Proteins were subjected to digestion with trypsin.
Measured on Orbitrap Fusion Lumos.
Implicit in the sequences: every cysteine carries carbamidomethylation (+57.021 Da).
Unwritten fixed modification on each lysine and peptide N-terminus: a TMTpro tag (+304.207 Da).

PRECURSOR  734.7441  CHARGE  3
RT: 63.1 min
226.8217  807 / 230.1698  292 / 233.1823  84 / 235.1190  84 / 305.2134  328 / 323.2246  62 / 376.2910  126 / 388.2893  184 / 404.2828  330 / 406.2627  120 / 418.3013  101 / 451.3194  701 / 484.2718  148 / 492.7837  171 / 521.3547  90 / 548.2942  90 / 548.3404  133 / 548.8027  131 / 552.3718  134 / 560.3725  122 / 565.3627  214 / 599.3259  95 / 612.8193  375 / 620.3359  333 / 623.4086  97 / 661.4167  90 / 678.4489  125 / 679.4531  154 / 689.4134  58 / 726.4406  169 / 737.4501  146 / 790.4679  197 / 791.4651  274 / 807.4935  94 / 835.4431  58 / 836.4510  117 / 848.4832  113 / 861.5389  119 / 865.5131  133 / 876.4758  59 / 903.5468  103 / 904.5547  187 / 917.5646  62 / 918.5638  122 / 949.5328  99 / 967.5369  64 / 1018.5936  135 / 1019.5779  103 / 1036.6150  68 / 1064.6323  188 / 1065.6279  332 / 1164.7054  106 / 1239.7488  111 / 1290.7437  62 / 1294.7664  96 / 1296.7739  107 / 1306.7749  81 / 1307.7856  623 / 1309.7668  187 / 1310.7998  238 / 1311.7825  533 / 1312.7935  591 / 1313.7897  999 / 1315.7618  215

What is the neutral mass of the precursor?
The neutral mass is 2201.210 Da, from (m/z − 1.00728) × 3.

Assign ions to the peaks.
451.32 [y(1) +K], 552.37 [y(2) +T], 623.41 [y(3) +A], 737.45 [y(4) +N], 865.51 [y(5) +Q], 620.34 [b(2) +WE], 967.54 [b(5) +IPH], 484.27 [b(5)(2+)], 548.29 [b(6)(2+) +Q], 612.82 [b(7)(2+) +E], 848.48 [y(5)-17], 949.53 [b(5)-18], 305.21 [intact tag]

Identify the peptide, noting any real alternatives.
WEIPHQEIQNATK
Posterior probability: 99%
Probable second peptide in the scan: VGSLEINK, 2+, precursor 734.45. Ions: 548.34 [b(3)], 565.36 [y(2)], 678.45 [y(3)], 790.47 [b(5)], 807.49 [y(4)], 903.55 [b(6)], 1064.63 [y(7)]